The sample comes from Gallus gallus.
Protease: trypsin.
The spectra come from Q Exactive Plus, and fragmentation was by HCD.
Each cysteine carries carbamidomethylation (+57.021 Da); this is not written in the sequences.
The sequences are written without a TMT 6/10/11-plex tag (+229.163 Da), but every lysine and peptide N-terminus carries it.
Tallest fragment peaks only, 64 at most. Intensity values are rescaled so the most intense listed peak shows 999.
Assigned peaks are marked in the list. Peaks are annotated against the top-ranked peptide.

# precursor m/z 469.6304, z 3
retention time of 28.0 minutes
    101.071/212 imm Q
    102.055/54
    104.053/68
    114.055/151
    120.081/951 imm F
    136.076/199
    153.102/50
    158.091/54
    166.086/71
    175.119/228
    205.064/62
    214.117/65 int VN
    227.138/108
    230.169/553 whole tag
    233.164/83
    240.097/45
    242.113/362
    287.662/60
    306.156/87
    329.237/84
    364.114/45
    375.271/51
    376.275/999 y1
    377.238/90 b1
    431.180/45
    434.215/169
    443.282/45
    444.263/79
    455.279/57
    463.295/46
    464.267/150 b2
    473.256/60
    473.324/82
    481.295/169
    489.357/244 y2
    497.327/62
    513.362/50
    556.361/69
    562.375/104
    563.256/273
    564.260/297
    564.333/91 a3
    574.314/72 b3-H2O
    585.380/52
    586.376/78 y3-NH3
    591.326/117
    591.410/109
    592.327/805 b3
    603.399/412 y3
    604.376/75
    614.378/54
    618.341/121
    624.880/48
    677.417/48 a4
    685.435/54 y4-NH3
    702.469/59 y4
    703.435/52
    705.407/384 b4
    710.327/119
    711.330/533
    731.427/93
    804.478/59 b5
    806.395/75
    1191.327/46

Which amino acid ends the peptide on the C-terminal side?
It is lysine (K).

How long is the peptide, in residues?
8 amino acid residues.

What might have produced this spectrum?
* FSQIVNLK | 0.99

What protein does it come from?
Cleavage and polyadenylation specificity factor subunit 2 (CPSF2, F1NMN0), residues 131 to 138; the same sequence is also encoded elsewhere (other genes: 1).